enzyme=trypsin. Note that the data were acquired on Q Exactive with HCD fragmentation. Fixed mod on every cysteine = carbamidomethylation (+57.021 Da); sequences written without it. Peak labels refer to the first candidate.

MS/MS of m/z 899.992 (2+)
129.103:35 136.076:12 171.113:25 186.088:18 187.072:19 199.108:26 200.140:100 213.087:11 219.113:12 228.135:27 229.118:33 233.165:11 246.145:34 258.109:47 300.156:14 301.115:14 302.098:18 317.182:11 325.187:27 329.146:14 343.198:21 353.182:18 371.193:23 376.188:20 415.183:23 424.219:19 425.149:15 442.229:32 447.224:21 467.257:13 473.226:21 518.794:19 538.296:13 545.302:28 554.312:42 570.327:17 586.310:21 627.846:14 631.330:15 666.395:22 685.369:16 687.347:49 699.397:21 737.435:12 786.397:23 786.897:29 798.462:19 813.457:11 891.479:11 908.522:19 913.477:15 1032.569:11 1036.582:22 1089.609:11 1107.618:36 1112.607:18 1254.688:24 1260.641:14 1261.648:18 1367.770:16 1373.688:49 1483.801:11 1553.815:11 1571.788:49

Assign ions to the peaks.
y2 +NL 246.145, y3 +A 317.182, b2 +EG 187.072, b3 +A 258.109, b4 +I 371.193, b5 +A 442.229, b6 +K 570.327, b9 +PQL 908.522, b10 +Q 1036.582, b10²⁺ 518.794, b11 +A 1107.618, b11²⁺ 554.312, b12 +F 1254.688, b12²⁺ 627.846, b13 +L 1367.770, y2-H2O 228.135, y2-NH3 229.118, y3-NH3 300.156, y4-NH3 415.183, b4-H2O 353.182, b5-H2O 424.219, b11-H2O 1089.609, a4 343.198, p-NH3²⁺ 891.479, internal DAN 301.115, internal FLD 376.188, internal AFLD 447.224, internal PQLQA 538.296, internal PQLQAF 685.369

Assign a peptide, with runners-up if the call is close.
EGAIAKPQLQAFLDANL 99%

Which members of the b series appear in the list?
b2, b3, b4, b5, b6, b9, b10, b11, b12 and b13.

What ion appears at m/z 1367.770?
Peak at m/z 1367.770, assigned b13: the first 13 residues (EGAIAKPQLQAFL), charge 1+.

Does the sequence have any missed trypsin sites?
No, none.